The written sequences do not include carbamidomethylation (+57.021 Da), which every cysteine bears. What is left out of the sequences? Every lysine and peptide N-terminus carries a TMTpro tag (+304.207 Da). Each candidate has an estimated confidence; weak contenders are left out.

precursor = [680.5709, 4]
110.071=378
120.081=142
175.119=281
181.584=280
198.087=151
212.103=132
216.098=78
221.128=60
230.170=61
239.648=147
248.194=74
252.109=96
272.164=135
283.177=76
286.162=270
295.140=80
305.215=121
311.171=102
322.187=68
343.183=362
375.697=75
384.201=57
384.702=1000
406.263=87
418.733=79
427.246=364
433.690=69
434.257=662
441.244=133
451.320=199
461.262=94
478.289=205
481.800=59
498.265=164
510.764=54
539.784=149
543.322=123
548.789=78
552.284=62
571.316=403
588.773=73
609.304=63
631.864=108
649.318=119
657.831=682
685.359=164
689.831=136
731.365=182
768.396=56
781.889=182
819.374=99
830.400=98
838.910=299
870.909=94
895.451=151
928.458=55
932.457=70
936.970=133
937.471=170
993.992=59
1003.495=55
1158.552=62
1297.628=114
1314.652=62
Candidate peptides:
  EHNT(ph)LNTFPNM(ox)ALNEDFRR (98%)
Elemental formula: C107[13C]7H177N32[15N]2O39PS | Monoisotopic mass: 2718.2546 Da | Precursor error: -0.0 ppm | Cleavages seen: 9 of 18 | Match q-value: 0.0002 | Protein match: Mature parasite-infected erythrocyte surface antigen (PF3D7_0500800, Q8I492) | Protein positions: 1318-1336 | Observed mass: 2718.254 Da
Explained peaks:
  110.071 H immonium
  120.081 F immonium
  175.119 y1
  198.087 int NT-H2O
  212.103 int PN
  216.098 int NT
  239.648 y3++
  252.109 int HN
  286.162 b2++
  305.215 whole tag
  343.183 b3++
  384.702 b4-H3PO4++
  406.263 a1
  433.690 b4++
  434.257 b1
  441.244 b5-H3PO4++
  461.262 y3-NH3
  478.289 y3
  498.265 b6-H3PO4++
  510.764 y8++
  543.322 a2
  548.789 b7-H3PO4++
  571.316 b2
  588.773 b7-H2O++
  657.831 y11-CH4SO++
  685.359 b3
  689.831 y11++
  768.396 b4-H3PO4
  819.374 y6-NH3
  838.910 y14-CH4SO++
  870.909 y14++
  932.457 y7-NH3
  1003.495 y8-NH3
  1314.652 y11-CH4SO

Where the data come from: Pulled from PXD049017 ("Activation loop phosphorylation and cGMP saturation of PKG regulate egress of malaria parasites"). Sampled organism(s): Plasmodium falciparum 3D7. Conditions of this sample: strain: 3D7; material: schizonts; treatment: compound 2 for 2 h then washout for 15 min; extract: phosphopeptides (SMOAC TiO2 and Fe-NTA), high pH reversed-phase fraction; tmt mix: PKG-GFP control, pkg T695A and pkg T695E lines (rapamycin treated), 3 biological x 2 technical replicates; fraction: 4. The sample was digested using trypsin. Precursors were fragmented using HCD; instrument: Orbitrap Eclipse.